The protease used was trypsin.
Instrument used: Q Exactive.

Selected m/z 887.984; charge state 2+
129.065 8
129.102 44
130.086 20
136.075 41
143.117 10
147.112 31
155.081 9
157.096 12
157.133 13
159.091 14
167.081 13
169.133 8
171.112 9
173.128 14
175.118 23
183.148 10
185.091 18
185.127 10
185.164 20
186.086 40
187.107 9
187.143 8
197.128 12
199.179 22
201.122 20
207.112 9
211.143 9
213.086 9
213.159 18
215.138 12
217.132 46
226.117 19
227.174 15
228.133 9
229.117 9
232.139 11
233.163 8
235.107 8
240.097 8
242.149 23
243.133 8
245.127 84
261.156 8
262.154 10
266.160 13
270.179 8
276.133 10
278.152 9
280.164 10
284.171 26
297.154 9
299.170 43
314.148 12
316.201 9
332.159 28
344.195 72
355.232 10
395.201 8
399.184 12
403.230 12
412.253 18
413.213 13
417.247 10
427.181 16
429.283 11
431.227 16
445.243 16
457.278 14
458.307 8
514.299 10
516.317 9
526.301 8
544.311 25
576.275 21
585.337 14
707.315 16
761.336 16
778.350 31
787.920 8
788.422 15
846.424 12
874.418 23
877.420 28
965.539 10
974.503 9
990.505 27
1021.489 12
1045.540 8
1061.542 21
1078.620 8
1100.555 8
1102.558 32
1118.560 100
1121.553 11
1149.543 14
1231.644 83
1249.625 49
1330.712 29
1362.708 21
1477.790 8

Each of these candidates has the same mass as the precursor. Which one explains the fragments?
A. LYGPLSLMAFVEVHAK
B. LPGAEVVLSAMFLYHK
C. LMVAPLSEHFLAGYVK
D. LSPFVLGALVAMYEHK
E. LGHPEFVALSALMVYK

D
Matched b and y ion counts: 4 for A, 3 for B, 3 for C, 17 for D and 2 for E.

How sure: 0.99
Peaks accounted for: 147.11 [y1]; 284.17 [y2]; 413.21 [y3]; 576.28 [y4]; 707.32 [y5]; 778.35 [y6]; 877.42 [y7]; 990.51 [y8]; 1061.54 [y9]; 1118.56 [y10]; 1231.64 [y11]; 1330.71 [y12]; 1477.79 [y13]; 787.92 [y14²⁺]; 201.12 [b2]; 445.24 [b4]; 544.31 [b5]; 129.10 [y1-H2O]; 130.09 [y1-NH3]; 266.16 [y2-H2O]; 395.20 [y3-H2O]; 1100.56 [y10-H2O]; 280.16 [b3-H2O]; 526.30 [b5-H2O]; 173.13 [a2]; 270.18 [a3]; 417.25 [a4]; 516.32 [a5]; 242.15 [internal LGA]; 314.15 [internal SPF-H2O]; 332.16 [internal SPF]; 344.20 [internal PFV]; 355.23 [internal LGAL]; 431.23 [internal SPFV]; 457.28 [internal PFVL]; 514.30 [internal PFVLG]; 585.34 [internal PFVLGA]; 136.08 [immonium Y]